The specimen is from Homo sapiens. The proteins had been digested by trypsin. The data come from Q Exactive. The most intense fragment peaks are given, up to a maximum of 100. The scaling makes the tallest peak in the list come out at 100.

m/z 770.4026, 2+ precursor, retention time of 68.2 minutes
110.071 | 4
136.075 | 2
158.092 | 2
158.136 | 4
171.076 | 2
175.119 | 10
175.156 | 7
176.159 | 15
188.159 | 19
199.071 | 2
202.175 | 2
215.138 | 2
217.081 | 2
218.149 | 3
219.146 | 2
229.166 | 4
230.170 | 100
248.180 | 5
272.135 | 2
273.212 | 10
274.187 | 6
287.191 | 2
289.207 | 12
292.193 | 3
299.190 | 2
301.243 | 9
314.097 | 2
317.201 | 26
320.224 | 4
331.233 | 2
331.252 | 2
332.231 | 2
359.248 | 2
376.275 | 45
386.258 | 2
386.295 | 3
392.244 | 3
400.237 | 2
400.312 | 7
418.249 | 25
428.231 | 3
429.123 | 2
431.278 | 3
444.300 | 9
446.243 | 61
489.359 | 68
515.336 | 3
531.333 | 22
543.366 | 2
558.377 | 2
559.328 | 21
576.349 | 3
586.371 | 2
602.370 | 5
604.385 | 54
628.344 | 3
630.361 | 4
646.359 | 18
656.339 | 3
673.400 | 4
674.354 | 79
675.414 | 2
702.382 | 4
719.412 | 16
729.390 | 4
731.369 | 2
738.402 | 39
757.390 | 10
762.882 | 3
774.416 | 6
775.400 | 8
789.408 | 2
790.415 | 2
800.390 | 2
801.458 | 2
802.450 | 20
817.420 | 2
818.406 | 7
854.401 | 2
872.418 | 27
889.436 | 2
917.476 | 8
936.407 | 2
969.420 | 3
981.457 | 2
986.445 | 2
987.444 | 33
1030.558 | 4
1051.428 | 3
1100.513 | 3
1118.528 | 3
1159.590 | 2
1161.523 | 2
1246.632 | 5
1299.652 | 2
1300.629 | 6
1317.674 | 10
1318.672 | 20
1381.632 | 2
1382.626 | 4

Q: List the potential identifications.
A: {"(+229.16)-SEIDM(+15.99)N(+0.98)DIK(+229.16)": "secure, 99%"}

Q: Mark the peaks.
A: 230.170 -> whole tag; 289.207 -> a1; 317.201 -> b1; 359.248 -> y1-NH3; 376.275 -> y1; 418.249 -> a2; 428.231 -> b2-H2O; 446.243 -> b2; 489.359 -> y2; 531.333 -> a3; 559.328 -> b3; 586.371 -> y3-H2O; 604.385 -> y3; 646.359 -> a4; 656.339 -> b4-H2O; 674.354 -> b4; 702.382 -> y4-NH3; 719.412 -> y4; 738.402 -> prec-CH4SO(2+); 757.390 -> b5-CH4SO; 802.450 -> y5-CH4SO; 872.418 -> b6-CH4SO; 917.476 -> y6-CH4SO; 936.407 -> b6; 987.444 -> b7-CH4SO; 1030.558 -> y7-CH4SO

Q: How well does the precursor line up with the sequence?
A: The m/z should be 770.4025 in theory, so the error is +0.2 ppm.

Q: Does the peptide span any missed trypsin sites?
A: The peptide contains none.